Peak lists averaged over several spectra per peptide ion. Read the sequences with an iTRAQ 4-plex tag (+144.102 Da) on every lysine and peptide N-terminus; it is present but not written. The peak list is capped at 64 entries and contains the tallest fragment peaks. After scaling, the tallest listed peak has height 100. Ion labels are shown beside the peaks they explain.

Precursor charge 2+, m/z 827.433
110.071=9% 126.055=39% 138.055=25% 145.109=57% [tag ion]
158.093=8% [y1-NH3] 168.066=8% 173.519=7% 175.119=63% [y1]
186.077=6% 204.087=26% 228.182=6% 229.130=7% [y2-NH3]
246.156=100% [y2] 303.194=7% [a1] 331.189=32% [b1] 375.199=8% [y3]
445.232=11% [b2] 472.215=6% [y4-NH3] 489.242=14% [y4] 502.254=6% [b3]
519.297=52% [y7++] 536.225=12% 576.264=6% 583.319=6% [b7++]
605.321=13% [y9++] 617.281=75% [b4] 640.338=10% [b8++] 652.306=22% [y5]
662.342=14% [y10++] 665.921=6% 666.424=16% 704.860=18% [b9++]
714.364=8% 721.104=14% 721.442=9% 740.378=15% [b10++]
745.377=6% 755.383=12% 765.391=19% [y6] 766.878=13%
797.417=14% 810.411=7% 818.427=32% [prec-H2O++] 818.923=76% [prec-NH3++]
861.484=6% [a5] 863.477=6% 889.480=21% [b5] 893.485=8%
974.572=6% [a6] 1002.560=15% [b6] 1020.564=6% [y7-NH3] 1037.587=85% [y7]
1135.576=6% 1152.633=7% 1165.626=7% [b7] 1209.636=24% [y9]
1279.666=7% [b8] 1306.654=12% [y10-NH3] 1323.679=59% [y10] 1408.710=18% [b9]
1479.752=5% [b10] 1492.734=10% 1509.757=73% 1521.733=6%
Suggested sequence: WNGDKLYNEAR, very strong, 99%
Mods: only the fixed ones
Elemental formula: C68[13C]6H112N20[15N]2O21
Share of listed intensity explained: 72%
Cleavages seen: 10 of 10
Residues the ladder does not order: none

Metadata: The biological source of the sample is Plasmodium falciparum. Which fragmentation method? HCD.